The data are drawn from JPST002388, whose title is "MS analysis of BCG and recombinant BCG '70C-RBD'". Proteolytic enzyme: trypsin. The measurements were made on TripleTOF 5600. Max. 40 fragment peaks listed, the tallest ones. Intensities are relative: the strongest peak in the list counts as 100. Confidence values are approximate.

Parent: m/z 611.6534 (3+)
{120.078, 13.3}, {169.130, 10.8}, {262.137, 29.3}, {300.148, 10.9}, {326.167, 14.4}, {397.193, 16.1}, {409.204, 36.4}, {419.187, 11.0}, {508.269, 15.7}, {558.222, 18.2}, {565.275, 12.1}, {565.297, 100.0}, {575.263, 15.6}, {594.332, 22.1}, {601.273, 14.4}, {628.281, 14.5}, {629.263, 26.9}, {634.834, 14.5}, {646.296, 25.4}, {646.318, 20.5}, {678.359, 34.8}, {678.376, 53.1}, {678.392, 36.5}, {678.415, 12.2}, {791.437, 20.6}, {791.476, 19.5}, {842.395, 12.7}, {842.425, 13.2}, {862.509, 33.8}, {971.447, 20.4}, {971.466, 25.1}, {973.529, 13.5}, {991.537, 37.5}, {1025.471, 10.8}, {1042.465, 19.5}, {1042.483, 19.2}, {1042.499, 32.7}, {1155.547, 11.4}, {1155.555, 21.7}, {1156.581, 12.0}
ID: FGAGAGNAPVEALIGVFDK
Confidence in the match: firm
Modified residues: none; Formula: C84H129N21O25; Matched intensity: 71%; Cleavages seen: 10 of 18; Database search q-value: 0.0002; Neutral mass: 1831.938 Da; Order not fixed by the main ion series: F1-N7, P9-V10, D18-K19
Peak assignments: 120.08 -> F immonium | 262.14 -> y2 | 326.17 -> internal-PVE | 409.20 -> y3 | 419.19 -> internal-GVFD | 508.27 -> y4 | 558.22 -> b7-17 | 565.30 -> y5 | 575.26 -> b7 | 594.33 -> y11^2 | 628.28 -> b8-18 | 629.26 -> b8-17 | 646.30 -> b8 | 678.36 -> y13-17^2 | 678.38 -> y6 | 791.48 -> y7 | 842.43 -> b10 | 862.51 -> y8 | 971.47 -> b11 | 973.53 -> y9-18 | 991.54 -> y9 | 1025.47 -> b12-17 | 1042.50 -> b12 | 1155.56 -> b13